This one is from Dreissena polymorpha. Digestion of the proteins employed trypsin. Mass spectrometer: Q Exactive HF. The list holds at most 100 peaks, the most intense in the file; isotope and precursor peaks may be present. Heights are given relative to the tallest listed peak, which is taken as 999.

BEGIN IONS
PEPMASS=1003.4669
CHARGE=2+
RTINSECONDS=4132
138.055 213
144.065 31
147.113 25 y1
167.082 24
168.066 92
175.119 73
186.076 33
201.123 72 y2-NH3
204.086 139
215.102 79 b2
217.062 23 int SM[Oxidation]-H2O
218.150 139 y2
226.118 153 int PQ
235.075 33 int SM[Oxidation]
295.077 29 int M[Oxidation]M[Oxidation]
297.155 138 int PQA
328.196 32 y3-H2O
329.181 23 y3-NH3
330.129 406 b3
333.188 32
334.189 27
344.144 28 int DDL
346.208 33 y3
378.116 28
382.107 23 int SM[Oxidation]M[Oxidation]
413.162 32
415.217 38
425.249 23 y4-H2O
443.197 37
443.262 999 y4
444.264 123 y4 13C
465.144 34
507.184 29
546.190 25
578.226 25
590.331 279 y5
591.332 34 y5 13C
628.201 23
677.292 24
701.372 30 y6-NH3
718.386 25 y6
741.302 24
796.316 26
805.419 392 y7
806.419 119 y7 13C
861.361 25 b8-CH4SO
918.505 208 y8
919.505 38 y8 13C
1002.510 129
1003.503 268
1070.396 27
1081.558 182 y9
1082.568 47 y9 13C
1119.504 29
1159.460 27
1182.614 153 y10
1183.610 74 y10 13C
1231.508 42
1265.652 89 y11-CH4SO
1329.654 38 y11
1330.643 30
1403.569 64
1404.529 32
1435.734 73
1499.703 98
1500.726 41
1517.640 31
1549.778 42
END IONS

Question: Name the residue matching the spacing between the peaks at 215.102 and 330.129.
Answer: The peaks are 115.027 apart, matching aspartate (D) with residue mass 115.027.

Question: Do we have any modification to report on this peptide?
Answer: Yes; oxidation on M6 and oxidation on M7.

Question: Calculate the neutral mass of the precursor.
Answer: 2004.919 Da, found by subtracting 1.00728 from the m/z and multiplying the difference by 2.

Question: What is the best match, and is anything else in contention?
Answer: VDDLSM[Oxidation]M[Oxidation]TYLSQFPQAK
Probability correct: 0.99